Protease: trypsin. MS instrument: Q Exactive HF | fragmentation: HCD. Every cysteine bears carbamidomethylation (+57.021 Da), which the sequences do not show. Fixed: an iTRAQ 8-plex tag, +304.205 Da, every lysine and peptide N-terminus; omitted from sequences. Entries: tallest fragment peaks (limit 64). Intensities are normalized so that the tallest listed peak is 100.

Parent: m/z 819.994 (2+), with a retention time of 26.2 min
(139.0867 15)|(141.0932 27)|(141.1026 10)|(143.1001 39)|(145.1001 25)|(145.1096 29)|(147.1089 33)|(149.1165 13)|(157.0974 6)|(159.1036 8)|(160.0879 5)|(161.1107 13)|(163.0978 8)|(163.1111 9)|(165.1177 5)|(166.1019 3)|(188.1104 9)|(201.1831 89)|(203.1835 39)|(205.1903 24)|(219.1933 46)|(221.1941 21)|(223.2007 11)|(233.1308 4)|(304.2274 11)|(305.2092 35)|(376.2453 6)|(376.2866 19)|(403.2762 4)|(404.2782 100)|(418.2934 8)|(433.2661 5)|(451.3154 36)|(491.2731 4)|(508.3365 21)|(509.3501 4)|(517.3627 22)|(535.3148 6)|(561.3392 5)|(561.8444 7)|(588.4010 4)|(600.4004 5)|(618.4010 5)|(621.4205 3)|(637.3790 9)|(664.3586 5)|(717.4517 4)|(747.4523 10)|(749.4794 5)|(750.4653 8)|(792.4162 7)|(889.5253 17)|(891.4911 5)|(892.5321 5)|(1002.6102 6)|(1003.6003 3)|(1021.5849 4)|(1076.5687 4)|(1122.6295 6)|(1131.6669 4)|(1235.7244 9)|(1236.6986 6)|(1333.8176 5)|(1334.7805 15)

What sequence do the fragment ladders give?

The neutral mass of the precursor (m/z 819.994, 2+) is 1637.973 Da.

y ions read from the C-terminal end; the starting point is water plus a proton (19.018):
y1 451.3154: +432.2976 = K(+304.21)
y2 508.3365: +57.0211 = G
y3 637.3790: +129.0425 = E
y4 750.4653: +113.0863 = L/I
y6 892.5321: +142.0668 = possibly A + A
y7 1021.5849: +129.0528 = E
y8 1122.6295: +101.0446 = T
y9 1235.7244: +113.0949 = L/I
Delta (MH+ - last y): 403.26 = V with the terminal +304.21

With a proton (1.007) as the starting point, the b ladder from the N-terminus reads:
b1 404.2782: +403.2709 = V with the terminal +304.21
b2 517.3627: +113.0845 = L/I
b3 618.4010: +101.0383 = T
b4 747.4523: +129.0513 = E
b6 889.5253: +142.0730 = possibly A + A
b7 1002.6102: +113.0849 = L/I
b8 1131.6669: +129.0567 = E
How far from the last b ion to MH+ minus water? 489.30 = a gap (could be G + K(+304.21), in either order)

What the steps support is VLTE<gap 142.0730>LEGK; they leave the rest open. Each L may be isoleucine.

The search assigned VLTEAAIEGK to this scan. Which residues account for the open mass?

Gap 142.0730 -> AA (142.074)
Total: 1637.981 Da calculated, 1637.973 Da from the precursor.

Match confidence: confident
Ion assignments: {"305.2092": "intact tag", "376.2866": "a1", "404.2782": "b1", "451.3154": "y1", "508.3365": "y2", "517.3627": "b2", "600.4004": "b3-H2O", "618.4010": "b3", "637.3790": "y3", "747.4523": "b4", "750.4653": "y4", "889.5253": "b6", "892.5321": "y6", "1002.6102": "b7", "1021.5849": "y7", "1122.6295": "y8", "1131.6669": "b8", "1235.7244": "y9"}